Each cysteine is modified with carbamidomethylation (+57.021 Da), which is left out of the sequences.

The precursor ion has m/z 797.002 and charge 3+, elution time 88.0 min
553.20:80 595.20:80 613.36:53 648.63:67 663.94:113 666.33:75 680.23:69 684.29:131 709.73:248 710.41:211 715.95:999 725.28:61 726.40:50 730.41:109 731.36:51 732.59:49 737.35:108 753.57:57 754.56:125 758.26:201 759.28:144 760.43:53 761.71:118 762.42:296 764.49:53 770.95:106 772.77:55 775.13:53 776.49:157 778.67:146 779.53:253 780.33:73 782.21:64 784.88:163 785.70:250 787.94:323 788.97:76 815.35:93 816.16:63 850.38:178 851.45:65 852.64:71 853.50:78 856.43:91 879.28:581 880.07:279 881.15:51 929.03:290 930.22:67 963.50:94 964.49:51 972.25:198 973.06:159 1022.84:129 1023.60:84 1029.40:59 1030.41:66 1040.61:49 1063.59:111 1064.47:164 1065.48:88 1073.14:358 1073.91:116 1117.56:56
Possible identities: {"DEPDFSKDEPAGATNMGYMGEK": "90%"}
PTMs: none | Calculated mass: 2387.9886 Da | Explained intensity: 31% | Bond coverage: 7 of 21 | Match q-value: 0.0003 | Precursor neutral mass: 2387.984 Da
Interpreted peaks: 715.95 [y20^3+]; 1073.14 [y20^2+]; 787.94 [b15^2+]; 785.70 [y15^2+]; 684.29 [y6]; 663.94 [y13^2+]; 1063.59 [b9]; 963.50 [b18^2+]; 815.35 [y7]; 853.50 [b16^2+]; 666.33 [y6-H2O]; 1030.41 [y9]; 816.16 [y7 13C]

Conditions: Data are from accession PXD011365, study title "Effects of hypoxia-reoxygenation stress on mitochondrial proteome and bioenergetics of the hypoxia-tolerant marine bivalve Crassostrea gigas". Sample from Magallana gigas. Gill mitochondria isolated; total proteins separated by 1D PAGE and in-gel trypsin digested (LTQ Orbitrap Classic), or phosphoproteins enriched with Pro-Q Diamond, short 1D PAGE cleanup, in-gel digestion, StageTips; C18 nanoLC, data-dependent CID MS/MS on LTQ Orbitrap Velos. Conditions of this sample: material: gill mitochondria; extract: phosphoprotein-enriched mitochondrial proteins. The peptides come from proteins digested with trypsin. Fragmentation used: CID. Expect fragment mass errors of up to 0.5 m/z.